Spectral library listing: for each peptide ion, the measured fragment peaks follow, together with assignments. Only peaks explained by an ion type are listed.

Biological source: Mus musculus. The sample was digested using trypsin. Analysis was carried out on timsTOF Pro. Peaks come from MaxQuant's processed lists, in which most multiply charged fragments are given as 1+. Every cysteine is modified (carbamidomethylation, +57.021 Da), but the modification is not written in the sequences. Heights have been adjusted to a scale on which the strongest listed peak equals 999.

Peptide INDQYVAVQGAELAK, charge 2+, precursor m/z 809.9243
<pre>
[343.155]=96 [b3]
[471.221]=133 [b4]
[521.196]=280 [int NDQY]
[531.312]=58 [y5]
[570.325]=115 [y6-H2O]
[588.333]=196 [y6]
[606.282]=179 [a5]
[634.279]=147 [b5]
[699.359]=245 [y7-NH3]
[716.392]=419 [y7]
[733.346]=209 [b6]
[787.350]=106 [b7-NH3]
[815.461]=196 [y8]
[886.498]=999 [y9]
[985.564]=355 [y10]
[1148.626]=91 [y11]
</pre>
How sure: 0.99

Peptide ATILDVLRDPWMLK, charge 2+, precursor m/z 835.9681
<pre>
[260.196]=35 [y2]
[391.235]=97 [y3]
[484.288]=32 [int DVLR]
[514.288]=49 [b5]
[528.262]=30 [int PWML]
[579.322]=50 [y9++]
[636.837]=35 [y10++]
[674.365]=551 [y5]
[726.429]=23 [b7]
[882.542]=56 [b8]
[945.501]=23 [y7]
[997.563]=340 [b9]
[1041.569]=48 [y8-NH3]
[1058.563]=22 [y8]
[1272.678]=47 [y10]
[1385.764]=76 [y11]
[1411.745]=64 [b12]
[1498.827]=49 [y12]
[1670.923]=999 [parent]
</pre>
How sure: 0.99

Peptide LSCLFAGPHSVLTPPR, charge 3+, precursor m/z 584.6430
<pre>
[322.150]=102 [int PHS]
[343.138]=179 [b3-H2O]
[369.223]=108 [y3]
[470.270]=199 [y4]
[502.282]=297 [y9++]
[682.422]=385 [y6]
[683.354]=94 [b13-H2O++]
[696.393]=430 [y13++]
[749.352]=95 [b7]
[751.449]=137 [y7-H2O]
[769.454]=362 [y7]
[776.412]=439 [y14++]
[811.409]=93 [y15-NH3++]
[819.930]=178 [y15++]
[1003.571]=259 [y9]
[1060.595]=102 [y10]
[1131.621]=754 [y11]
[1260.688]=162 [y12-H2O]
[1278.693]=999 [y12]
</pre>
How sure: 0.99

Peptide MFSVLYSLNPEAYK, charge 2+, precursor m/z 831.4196
<pre>
[251.122]=66 [a2]
[279.115]=52 [b2]
[310.174]=68 [y2]
[348.133]=130 [b3-H2O]
[366.145]=137 [b3]
[381.212]=116 [y3]
[447.202]=315 [b4-H2O]
[447.260]=79 [int FSVL]
[465.216]=56 [b4]
[550.301]=152 [a5]
[578.300]=157 [b5]
[607.307]=512 [y5]
[704.319]=73 [y6-NH3]
[721.349]=379 [y6]
[810.380]=51 [b7-H2O]
[834.436]=384 [y7]
[921.468]=893 [y8]
[1084.531]=999 [y9]
[1197.611]=503 [y10]
[1296.687]=66 [y11]
[1383.714]=144 [y12]
</pre>
How sure: 0.99